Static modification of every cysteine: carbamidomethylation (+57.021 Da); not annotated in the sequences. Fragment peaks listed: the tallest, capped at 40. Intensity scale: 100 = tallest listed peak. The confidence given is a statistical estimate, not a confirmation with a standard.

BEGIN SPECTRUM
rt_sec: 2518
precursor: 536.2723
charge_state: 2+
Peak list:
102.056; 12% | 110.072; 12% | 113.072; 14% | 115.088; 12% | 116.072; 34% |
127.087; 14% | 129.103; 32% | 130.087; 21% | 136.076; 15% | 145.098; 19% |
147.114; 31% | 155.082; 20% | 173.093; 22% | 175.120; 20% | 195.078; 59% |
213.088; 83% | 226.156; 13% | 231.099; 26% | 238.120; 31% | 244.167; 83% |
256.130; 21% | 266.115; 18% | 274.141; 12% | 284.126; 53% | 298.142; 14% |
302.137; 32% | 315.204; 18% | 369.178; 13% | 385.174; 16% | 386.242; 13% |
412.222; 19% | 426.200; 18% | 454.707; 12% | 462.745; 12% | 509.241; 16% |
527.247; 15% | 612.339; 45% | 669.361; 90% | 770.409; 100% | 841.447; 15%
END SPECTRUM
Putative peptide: [Acetyl]-STATGPEAAPK
Est. probability: 99%
Elemental formula: C45H74N12O18; Matched intensity: 78%; Cleavages seen: 8 of 10; Organism: Homo sapiens
Ion assignments: 147.114: y1; 244.167: y2; 315.204: y3; 386.242: y4; 612.339: y6; 669.361: y7; 770.409: y8; 841.447: y9; 231.099: b2; 302.137: b3; 129.103: y1-H2O; 130.087: y1-NH3; 226.156: y2-H2O; 412.222: y9-H2O^2; 462.745: y10-H2O^2; 213.088: b2-H2O; 284.126: b3-H2O; 385.174: b4-H2O; 102.056: a1; 274.141: a3; 127.087: int GP-CO; 145.098: int TA-CO; 155.082: int GP; 173.093: int TA; 238.120: int TGP-H2O; 256.130: int TGP; 298.142: int PEA; 369.178: int PEAA

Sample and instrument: Derived from Homo sapiens. Experimental condition: material: saliva; clinical group: healthy; fraction: 5. Digestion protease: trypsin. Fragmentation was done with HCD.